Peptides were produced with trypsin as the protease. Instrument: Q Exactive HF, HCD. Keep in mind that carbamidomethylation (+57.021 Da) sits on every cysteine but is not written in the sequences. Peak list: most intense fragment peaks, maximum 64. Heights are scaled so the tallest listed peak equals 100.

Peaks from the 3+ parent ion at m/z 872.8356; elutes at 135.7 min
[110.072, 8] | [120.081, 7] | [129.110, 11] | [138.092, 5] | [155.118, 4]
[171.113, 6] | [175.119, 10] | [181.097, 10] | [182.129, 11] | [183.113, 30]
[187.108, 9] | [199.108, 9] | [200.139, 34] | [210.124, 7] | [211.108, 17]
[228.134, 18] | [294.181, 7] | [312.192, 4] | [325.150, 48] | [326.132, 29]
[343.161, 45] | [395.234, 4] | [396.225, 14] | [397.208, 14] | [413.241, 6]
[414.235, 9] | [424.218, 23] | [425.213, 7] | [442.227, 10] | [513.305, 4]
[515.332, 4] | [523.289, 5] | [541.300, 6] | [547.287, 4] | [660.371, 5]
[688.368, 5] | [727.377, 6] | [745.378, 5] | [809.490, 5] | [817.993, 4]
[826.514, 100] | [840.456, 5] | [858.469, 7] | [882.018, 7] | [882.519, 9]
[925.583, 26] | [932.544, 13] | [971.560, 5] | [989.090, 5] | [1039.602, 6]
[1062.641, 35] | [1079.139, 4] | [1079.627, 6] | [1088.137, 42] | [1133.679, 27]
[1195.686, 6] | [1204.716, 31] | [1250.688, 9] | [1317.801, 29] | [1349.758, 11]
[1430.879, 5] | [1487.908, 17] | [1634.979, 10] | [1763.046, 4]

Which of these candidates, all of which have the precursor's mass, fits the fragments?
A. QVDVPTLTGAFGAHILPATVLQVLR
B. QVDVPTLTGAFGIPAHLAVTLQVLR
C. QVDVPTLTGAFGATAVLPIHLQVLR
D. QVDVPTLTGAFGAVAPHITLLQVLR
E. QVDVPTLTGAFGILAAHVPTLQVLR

The answer is E, QVDVPTLTGAFGILAAHVPTLQVLR.

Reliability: 0.99
What each peak is: 110.072 = H immonium, 120.081 = F immonium, 171.113 = internal-GI, 175.119 = y(1)+, 181.097 = internal-PT-H2O, 199.108 = internal-PT, 200.139 = a(2)+, 210.124 = b(2)-H2O+, 211.108 = b(2)-NH3+, 228.134 = b(2)+, 294.181 = internal-PTL-H2O, 312.192 = internal-PTL, 325.150 = b(3)-H2O+, 326.132 = b(3)-NH3+, 343.161 = b(3)+, 413.241 = internal-PTLT, 414.235 = a(4)+, 424.218 = b(4)-H2O+, 442.227 = b(4)+, 515.332 = y(4)+, 541.300 = internal-PTLTGA, 809.490 = y(7)-NH3+, 817.993 = y(15)++, 826.514 = y(7)+, 882.018 = y(17)++, 882.519 = y(17)++ M+1, 925.583 = y(8)+, 932.544 = y(18)++, 989.090 = y(19)++, 1039.602 = y(20)++, 1062.641 = y(9)+, 1079.139 = y(21)-H2O++, 1079.627 = y(21)-NH3++, 1088.137 = y(21)++, 1133.679 = y(10)+, 1204.716 = y(11)+, 1317.801 = y(12)+, 1430.879 = y(13)+, 1487.908 = y(14)+, 1634.979 = y(15)+, 1763.046 = y(17)+